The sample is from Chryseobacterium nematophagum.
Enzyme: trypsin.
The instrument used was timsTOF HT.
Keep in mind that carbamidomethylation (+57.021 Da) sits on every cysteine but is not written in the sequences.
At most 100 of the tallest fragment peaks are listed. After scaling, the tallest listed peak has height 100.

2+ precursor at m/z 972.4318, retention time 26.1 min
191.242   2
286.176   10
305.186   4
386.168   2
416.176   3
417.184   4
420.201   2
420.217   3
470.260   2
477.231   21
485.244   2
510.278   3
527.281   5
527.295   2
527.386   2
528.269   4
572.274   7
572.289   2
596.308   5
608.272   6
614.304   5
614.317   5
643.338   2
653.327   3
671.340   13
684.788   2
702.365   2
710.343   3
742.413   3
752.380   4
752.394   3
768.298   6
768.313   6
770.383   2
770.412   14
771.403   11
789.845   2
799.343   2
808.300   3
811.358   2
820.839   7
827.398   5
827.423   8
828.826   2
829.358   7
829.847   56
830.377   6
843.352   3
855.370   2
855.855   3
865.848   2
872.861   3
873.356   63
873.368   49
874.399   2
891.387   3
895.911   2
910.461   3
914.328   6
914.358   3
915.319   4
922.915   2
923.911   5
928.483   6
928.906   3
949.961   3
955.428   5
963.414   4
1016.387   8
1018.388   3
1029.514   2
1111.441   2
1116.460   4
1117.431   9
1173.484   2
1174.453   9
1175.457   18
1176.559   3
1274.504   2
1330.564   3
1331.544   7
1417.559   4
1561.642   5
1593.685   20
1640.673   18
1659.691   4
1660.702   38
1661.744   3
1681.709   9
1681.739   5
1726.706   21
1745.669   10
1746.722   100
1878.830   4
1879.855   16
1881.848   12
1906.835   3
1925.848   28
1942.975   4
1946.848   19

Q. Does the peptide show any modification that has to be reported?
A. Yes, the peptide bears oxidation on M13 and deamidation on N17.

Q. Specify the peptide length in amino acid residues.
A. Peptide length = 20 residues.

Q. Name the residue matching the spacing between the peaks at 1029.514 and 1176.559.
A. The separation is 147.045, consistent with methionine (M) with oxidation at residue mass 147.035.

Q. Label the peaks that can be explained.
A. 305.186 -> y3 +GTK | 420.217 -> y4 +N(+0.98) | 477.231 -> y5 +G | 608.272 -> y6 +M | 768.298 -> y7 +C | 1016.387 -> y9 +TM(+15.99) | 1117.431 -> y10 +T | 1174.453 -> y11 +G | 1330.564 -> y13 +GV | 1417.559 -> y14 +S | 1561.642 -> y16 +SG | 829.847 -> y17^2 +P | 873.356 -> y18^2 +S | 286.176 -> b3 +VVS | 470.260 -> b5 +PS | 527.281 -> b6 +G | 614.317 -> b7 +S | 671.340 -> b8 +G | 770.412 -> b9 +V | 827.423 -> b10 +G | 928.483 -> b11 +T | 1029.514 -> b12 +T | 1176.559 -> b13 +M(+15.99) | 1640.673 -> y17-H2O | 820.839 -> y17-H2O^2 | 1681.709 -> y18-CH4SO | 596.308 -> b7-H2O | 653.327 -> b8-H2O | 752.394 -> b9-H2O | 910.461 -> b11-H2O | 643.338 -> a8 | 742.413 -> a9 | 963.414 -> prec-H2O^2 | 386.168 -> int(PSGSG)

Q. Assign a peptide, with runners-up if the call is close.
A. VVSPSGSGVGTTM(+15.99)CMGN(+0.98)GTK
Certainty: 95%

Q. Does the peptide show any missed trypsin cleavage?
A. No, none.